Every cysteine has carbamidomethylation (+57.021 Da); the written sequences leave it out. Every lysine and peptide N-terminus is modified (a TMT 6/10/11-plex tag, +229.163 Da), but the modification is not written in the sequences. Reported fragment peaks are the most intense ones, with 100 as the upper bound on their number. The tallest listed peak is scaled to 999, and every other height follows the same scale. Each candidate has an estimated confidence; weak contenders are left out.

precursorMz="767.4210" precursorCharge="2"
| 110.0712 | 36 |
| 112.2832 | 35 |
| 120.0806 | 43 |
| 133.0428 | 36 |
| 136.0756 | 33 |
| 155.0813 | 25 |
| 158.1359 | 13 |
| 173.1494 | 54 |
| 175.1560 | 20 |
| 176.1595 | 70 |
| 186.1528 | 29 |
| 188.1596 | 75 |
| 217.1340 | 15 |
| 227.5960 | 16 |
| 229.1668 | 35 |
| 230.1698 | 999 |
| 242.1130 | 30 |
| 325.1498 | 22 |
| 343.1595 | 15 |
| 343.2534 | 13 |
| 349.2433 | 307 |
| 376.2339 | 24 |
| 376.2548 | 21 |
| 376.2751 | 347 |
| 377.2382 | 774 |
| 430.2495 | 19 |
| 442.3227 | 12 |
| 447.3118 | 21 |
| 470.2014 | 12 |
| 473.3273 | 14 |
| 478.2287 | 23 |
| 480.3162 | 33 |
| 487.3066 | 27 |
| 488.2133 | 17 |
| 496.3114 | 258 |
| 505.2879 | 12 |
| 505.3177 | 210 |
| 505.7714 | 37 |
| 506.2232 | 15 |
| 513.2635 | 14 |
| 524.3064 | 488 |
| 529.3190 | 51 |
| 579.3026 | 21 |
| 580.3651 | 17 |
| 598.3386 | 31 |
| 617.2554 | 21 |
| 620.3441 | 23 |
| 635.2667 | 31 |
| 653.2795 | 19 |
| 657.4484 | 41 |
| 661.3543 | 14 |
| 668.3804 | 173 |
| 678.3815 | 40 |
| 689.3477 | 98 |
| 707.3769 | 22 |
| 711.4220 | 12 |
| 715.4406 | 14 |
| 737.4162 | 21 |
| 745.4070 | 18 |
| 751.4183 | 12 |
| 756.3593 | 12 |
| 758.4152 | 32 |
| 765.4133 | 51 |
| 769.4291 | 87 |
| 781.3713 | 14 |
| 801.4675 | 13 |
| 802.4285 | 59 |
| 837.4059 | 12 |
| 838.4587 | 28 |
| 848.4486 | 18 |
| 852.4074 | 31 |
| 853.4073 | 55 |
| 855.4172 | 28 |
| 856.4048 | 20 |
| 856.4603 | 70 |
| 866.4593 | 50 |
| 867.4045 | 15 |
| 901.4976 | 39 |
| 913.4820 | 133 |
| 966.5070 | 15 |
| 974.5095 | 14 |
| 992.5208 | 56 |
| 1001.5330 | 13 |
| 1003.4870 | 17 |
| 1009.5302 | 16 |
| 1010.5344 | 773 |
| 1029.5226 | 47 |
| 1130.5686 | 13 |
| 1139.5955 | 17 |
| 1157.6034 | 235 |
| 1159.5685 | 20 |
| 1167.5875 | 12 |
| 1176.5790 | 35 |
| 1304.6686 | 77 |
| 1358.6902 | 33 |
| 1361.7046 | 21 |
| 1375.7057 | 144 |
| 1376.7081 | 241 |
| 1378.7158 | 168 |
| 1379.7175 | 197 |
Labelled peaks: 376.2751 -> y1 | 505.3177 -> y2 | 668.3804 -> y3 | 769.4291 -> y4 | 856.4603 -> y5 | 913.4820 -> y6 | 1010.5344 -> y7 | 505.7714 -> y7²⁺ | 1157.6034 -> y8 | 579.3026 -> y8²⁺ | 377.2382 -> b1 | 524.3064 -> b2 | 678.3815 -> b4 | 765.4133 -> b5 | 866.4593 -> b6 | 1029.5226 -> b7 | 487.3066 -> y2-H2O | 751.4183 -> y4-H2O | 992.5208 -> y7-H2O | 1139.5955 -> y8-H2O | 848.4486 -> b6-H2O | 349.2433 -> a1 | 496.3114 -> a2 | 737.4162 -> a5 | 1001.5330 -> a7 | 758.4152 -> precursor-H2O²⁺ | 155.0813 -> int(PG) | 242.1130 -> int(PGS) | 343.1595 -> int(PGST) | 506.2232 -> int(PGSTY) | 635.2667 -> int(PGSTYE) | 120.0806 -> imm(F) | 136.0756 -> imm(Y) | 230.1698 -> cleaved tag
Top candidate: FFPGSTYEK (confidence 99%)
PTMs: only the fixed ones | Theoretical neutral mass: 1532.8281 Da | Error: -0.4 ppm | Share of listed intensity explained: 69% | Neutral mass: 1532.827 Da | Residues whose order the peaks leave open: none

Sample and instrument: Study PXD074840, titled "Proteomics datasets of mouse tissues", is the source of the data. This one is from Mus musculus. Recorded for this sample: strain: C57BL/6N; sex: male and female mixed in TMT set. Proteins were cut into peptides with trypsin. Instrument and fragmentation method: Orbitrap Exploris 240, HCD.